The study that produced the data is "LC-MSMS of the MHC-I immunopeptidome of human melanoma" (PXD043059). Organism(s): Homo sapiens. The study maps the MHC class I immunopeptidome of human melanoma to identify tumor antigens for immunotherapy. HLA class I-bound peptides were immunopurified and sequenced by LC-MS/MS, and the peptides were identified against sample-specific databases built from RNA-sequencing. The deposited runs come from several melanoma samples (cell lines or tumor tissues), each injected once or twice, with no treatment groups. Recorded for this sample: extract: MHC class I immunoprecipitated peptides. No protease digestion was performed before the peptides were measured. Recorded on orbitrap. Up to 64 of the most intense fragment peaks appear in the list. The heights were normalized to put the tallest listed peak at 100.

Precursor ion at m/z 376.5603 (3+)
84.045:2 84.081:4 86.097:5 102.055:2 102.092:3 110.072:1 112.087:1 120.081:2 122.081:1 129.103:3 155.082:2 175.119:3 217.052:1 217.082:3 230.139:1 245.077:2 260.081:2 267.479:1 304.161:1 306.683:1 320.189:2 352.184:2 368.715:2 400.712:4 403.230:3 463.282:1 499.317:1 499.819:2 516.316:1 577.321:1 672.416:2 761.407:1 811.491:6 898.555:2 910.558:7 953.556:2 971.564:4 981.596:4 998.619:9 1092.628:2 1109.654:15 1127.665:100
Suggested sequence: EAVRRIVER (firm)
Theoretical neutral mass: 1126.6571 Da
Precursor mass error: +1.8 ppm
Explained intensity: 71%
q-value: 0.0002
Annotation: 175.12: y1, 304.16: y2, 403.23: y3, 516.32: y4, 672.42: y5, 998.62: y8, 499.82: y8^2, 306.68: b5^2, 953.56: b8, 811.49: y6-NH3, 910.56: y7-NH3, 981.60: y8-NH3, 102.06: a1, 1127.67: p, 84.05: immonium E-H2O, 86.10: immonium L/I, 112.09: immonium R-NH3